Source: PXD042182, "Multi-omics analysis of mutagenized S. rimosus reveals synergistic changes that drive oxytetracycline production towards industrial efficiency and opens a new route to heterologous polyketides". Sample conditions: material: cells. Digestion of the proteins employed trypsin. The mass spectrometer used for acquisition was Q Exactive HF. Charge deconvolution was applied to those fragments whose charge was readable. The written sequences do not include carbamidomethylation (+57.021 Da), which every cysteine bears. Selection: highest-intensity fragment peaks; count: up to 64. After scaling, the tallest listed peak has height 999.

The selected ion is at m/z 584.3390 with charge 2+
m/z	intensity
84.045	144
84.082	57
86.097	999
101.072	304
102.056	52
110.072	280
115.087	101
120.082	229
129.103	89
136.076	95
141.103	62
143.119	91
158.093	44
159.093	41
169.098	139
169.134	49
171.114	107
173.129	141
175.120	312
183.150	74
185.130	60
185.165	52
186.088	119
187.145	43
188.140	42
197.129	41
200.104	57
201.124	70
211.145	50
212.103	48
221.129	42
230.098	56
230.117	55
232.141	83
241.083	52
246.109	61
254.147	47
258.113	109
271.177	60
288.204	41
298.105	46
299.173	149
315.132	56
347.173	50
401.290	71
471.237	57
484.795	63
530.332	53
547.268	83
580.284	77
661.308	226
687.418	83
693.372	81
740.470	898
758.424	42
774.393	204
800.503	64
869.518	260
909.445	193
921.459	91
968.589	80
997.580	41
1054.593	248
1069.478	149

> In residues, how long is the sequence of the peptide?
10 amino acid residues.

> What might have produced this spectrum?
IGQEPIELLR
Chance of being right: 0.99

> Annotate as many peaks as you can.
E-H2O immonium	84.045
L/I immonium	86.097
Q immonium	101.072
E immonium	102.056
a2	143.119
y1-NH3	158.093
b2	171.114
y1	175.120
internal-PI-CO	183.150
internal-GQ	186.088
internal-PI	211.145
a3	271.177
y2	288.204
b3	299.173
internal-GQE	315.132
y3	401.290
y4	530.332
y6	740.470
y7	869.518
y8	997.580
y9	1054.593